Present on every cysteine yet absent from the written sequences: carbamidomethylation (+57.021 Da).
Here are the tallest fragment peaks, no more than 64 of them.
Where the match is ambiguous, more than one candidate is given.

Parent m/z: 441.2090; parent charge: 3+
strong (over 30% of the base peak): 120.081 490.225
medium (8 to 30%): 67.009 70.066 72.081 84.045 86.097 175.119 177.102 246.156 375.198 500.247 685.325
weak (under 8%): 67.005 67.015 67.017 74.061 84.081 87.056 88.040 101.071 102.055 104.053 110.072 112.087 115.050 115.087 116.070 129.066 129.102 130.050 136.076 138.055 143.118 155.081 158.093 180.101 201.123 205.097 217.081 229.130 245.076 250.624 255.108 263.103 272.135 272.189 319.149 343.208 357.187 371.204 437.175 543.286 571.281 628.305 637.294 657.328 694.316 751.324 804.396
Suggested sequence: DRVEAGGFDEAR (prob. 99%)
Formula: C54H84N18O21 | Mass error: -0.5 ppm | Bonds covered: 10 of 11 | Organism: Caulobacter vibrioides | Measured neutral mass: 1320.605 Da | Order not fixed by the main ion series: D1-R2
Peaks accounted for: {"imm V": 72.081, "imm E-H2O": 84.045, "int. GG-CO": 87.056, "a1": 88.040, "int. AG-CO": 101.071, "imm E": 102.055, "imm R-NH3": 112.087, "int. GG": 115.050, "imm F": 120.081, "int. AG": 129.066, "y1-NH3": 158.093, "y1": 175.119, "b3-H2O++": 177.102, "int. GF": 205.097, "int. DE-CO": 217.081, "y2-NH3": 229.130, "int. DE": 245.076, "y2": 246.156, "b4++": 250.624, "b2-NH3": 255.108, "int. FD": 263.103, "b2": 272.135, "y5++": 319.149, "a3": 343.208, "y3-H2O": 357.187, "b3": 371.204, "y3": 375.198, "y4": 490.225, "b4": 500.247, "a5": 543.286, "b5": 571.281, "b6": 628.305, "y5": 637.294, "a7": 657.328, "b7": 685.325, "y6": 694.316}

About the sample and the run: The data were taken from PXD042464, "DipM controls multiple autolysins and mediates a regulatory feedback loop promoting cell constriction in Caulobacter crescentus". The sample under study is from Caulobacter vibrioides. Experimental condition: strain: NA1000 derivative; material: cells; extract: anti-FLAG co-immunoprecipitation after formaldehyde crosslinking. Proteolysis: trypsin. Fragment spectra were generated by HCD and measured on Q Exactive Plus.